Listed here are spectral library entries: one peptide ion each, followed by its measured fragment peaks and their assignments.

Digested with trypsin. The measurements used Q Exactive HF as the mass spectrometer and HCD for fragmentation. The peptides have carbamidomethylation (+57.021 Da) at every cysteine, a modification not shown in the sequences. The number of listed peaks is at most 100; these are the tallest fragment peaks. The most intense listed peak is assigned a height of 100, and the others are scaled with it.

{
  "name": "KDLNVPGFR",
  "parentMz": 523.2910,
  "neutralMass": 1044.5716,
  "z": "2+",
  "mz_array": [101.11,104.05,116.07,120.08,129.10,130.09,136.08,138.90,143.12,147.11,157.10,157.13,165.92,169.20,173.13,175.12,185.17,187.07,193.10,197.13,197.16,200.14,201.12,213.16,221.09,226.12,227.10,244.13,249.16,258.15,302.09,303.18,339.20,340.19,343.16,357.21,363.19,364.82,379.21,391.17,426.23,454.23,459.24,476.26,490.25,505.27,510.26,514.28,514.78,529.76,530.25,542.33,553.30,570.33,575.33,689.38,696.36,754.29,802.46,825.43,832.41,882.43,917.49,932.43],
  "intensity_array": [4,13,3,13,64,6,47,3,5,6,4,4,3,3,6,18,14,3,8,4,3,4,7,4,7,18,6,17,6,4,37,4,3,3,4,12,4,3,3,4,5,13,17,100,3,4,8,5,22,4,7,6,7,14,21,34,11,3,45,4,4,6,63,5],
  "ann": ["a1","","","F immonium","","","","","","","","","","","","y1","","","","int. VP","","","","","","b2-H2O","b2-NH3","b2","","","","","b3-H2O","b3-NH3","int. DLN","b3","","","y3","","","b4-NH3","y4-NH3","y4","","","","","precursor-NH3 2+","","","a5","b5-NH3","b5","y5","y6","","","y7","","","","y8",""]
}
Estimated confidence: high

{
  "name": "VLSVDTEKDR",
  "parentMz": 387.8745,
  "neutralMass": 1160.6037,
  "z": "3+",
  "mz_array": [107.02,134.88,135.73,159.11,159.13,173.13,175.12,185.16,187.11,201.12,209.80,209.83,209.85,209.87,213.16,290.14,302.08,302.13,324.67,373.18,382.18,415.22,418.24,431.72,466.23,475.23,480.22,494.61,522.77,531.78,547.28,589.25,648.33,745.34,746.33,763.36,862.43,949.46],
  "intensity_array": [2,2,2,100,4,5,20,72,27,5,4,16,4,2,12,5,6,10,10,3,35,3,15,13,5,70,3,3,4,20,13,2,35,9,3,95,10,4],
  "ann": ["","","","int. SV-CO","","int. LS-CO","y1","a2","int. SV","int. LS","","","","","b2","y2","","int. SVD","y5 2+","y6-H2O 2+","y6 2+","int. LSVD","y3","y7 2+","y8-H2O 2+","y8 2+","","","y9-H2O 2+","y9 2+","y4","","y5","y6-H2O","y6-NH3","y6","y7","y8"]
}
Estimated confidence: high